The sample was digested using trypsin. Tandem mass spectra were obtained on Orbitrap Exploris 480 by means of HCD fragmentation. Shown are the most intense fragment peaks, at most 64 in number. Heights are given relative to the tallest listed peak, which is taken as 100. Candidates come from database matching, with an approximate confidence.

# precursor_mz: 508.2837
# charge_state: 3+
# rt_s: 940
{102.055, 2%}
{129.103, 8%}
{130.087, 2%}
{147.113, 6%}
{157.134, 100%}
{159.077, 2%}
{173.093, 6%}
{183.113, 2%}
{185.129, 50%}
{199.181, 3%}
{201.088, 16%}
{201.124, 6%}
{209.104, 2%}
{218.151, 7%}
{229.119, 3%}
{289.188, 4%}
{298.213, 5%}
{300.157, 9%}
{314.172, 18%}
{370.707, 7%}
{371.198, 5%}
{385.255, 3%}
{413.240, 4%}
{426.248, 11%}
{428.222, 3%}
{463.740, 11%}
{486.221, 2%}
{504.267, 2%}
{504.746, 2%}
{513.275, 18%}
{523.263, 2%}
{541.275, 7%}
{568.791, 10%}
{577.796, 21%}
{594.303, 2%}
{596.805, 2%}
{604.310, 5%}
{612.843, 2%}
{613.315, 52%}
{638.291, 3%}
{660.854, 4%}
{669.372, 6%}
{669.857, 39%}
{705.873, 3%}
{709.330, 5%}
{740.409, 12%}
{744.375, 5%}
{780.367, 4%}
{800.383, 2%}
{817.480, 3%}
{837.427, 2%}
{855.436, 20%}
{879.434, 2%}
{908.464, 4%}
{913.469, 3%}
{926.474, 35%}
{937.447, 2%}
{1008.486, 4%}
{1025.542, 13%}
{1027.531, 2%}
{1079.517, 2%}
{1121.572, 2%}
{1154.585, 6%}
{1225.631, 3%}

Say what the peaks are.
147.113 y1; 218.151 y2; 289.188 y3; 426.248 y4; 541.275 y5; 669.372 y6; 740.409 y7; 370.707 y7++; 855.436 y8; 428.222 y8++; 926.474 y9; 463.740 y9++; 1025.542 y10; 513.275 y10++; 1154.585 y11; 577.796 y11++; 1225.631 y12; 613.315 y12++; 669.857 y13++; 185.129 b2; 298.213 b3; 129.103 y1-H2O; 130.087 y1-NH3; 201.124 y2-NH3; 523.263 y5-H2O; 837.427 y8-H2O; 908.464 y9-H2O; 504.267 y10-H2O++; 568.791 y11-H2O++; 604.310 y12-H2O++; 660.854 y13-H2O++; 157.134 a2; 173.093 internal AE-CO; 201.088 internal AE; 209.104 internal HA; 229.119 internal EV; 300.157 internal AEV; 314.172 internal IAE; 413.240 internal IAEV; 102.055 E immonium

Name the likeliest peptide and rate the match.
AIIAEVADAKDHAAK
ID confidence: secure
Not ruled out: none in contention

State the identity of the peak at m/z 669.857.
Peak at m/z 669.857, assigned y13++: the last 13 residues (IAEVADAKDHAAK), charge 2+.

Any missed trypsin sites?
Yes; the enzyme missed 1, after K10.

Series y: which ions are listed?
y1, y2, y3, y4, y5, y6, y7, y8, y9, y10, y11, y12 and y13.

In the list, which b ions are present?
b2 and b3.